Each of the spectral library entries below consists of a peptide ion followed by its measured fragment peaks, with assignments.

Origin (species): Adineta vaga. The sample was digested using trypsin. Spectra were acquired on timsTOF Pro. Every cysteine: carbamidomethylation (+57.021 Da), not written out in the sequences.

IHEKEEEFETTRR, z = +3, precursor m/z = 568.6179
223.151 5 a2
234.125 7
251.149 10 b2
267.110 7 HE internal
380.196 6 b3
381.192 4
405.218 4 y6^2
469.742 3 y7^2
470.245 4
516.290 7 y4-NH3
518.915 4
519.251 5
525.248 7 y8-H2O^2
530.925 92 y12^3
531.258 100 y12^3 13C
534.264 10 y8^2
556.938 5
557.274 7
562.947 6 parent-NH3^3
598.780 11 y9^2
619.311 3 b5-H2O
645.335 6 y5-NH3
654.300 4
654.319 5 y10-NH3^2
662.831 40 y10^2
705.335 5
709.823 4
718.344 15 y11-H2O^2
718.844 18 y11-NH3^2
727.350 95 y11^2
727.832 4
765.369 5 b12^2
766.359 5 b6
767.379 4
782.342 4
792.404 4 y6-NH3
795.878 14 y12^2
796.383 16 y12^2 13C
796.407 5
910.403 4
Posterior probability: 99%

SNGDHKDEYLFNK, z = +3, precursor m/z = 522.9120
261.159 40 y2
369.153 20 b7-NH3^2
391.201 44 y3-NH3
408.218 17 y3
424.166 14
439.161 14
459.213 26
482.550 23
497.563 17
510.219 20
517.904 22
521.309 43 y4
528.775 14 y8^2
563.736 15
566.258 15
567.258 28
579.252 16
594.282 16
598.306 23
610.775 14
622.325 20
668.292 15
683.324 82 y11^2
683.827 100 y11^2 13C
684.377 43 y5
685.371 37
688.324 17
713.812 15
717.850 15
723.330 18
731.847 14 y12-NH3^2
740.349 34 y12^2
745.838 39
746.329 36
746.820 18
779.301 22
786.376 17
928.453 16 y7
958.433 19
1057.536 19
Posterior probability: 99%

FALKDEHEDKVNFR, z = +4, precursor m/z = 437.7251
226.119 17
304.162 11
332.197 12 b3
414.534 14
419.199 13 y3-NH3
447.202 13
455.222 21
462.554 13
472.253 100
473.247 28
482.234 18
510.232 12 KDEH internal
511.181 19 DEHE internal
520.292 18
522.767 46 y8^2
528.817 13
535.301 54 y4
569.777 13
575.318 11 b5
578.781 18 y9-NH3^2
582.301 15
583.284 19
587.290 31 y9^2
600.311 88
605.303 12
611.281 12
619.357 19
626.206 26
635.796 19 y10-H2O^2
639.272 20
644.801 77 y10^2
663.392 59 y5
708.848 85 y11^2
711.347 12
728.377 18
765.384 12 y12^2
771.343 11
778.420 62 y6
907.457 42 y7
907.495 13
Posterior probability: 99%

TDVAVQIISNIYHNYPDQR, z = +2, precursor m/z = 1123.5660
303.179 100 y2
317.151 24
320.077 26
359.190 22
387.188 74 b4
417.210 23
458.264 22 a5
486.251 21 b5
487.251 34
515.264 79 y4
537.279 21
622.258 24
660.303 21 y10^2
678.328 54 y5
718.347 29
723.401 22
727.401 90 b7
741.421 35
752.328 43
770.355 31
792.365 52 y6
881.433 31
923.492 29
929.436 33 y7
930.973 33
1003.991 22
1005.002 29
1016.015 29
1056.571 20
1067.509 23
1092.480 60 y8
1103.322 24
1115.055 35 parent-NH3^2
1116.042 41
1116.561 30
1125.426 24
1143.487 46
1206.568 37
1240.130 45
1406.642 22 y11
Posterior probability: 99%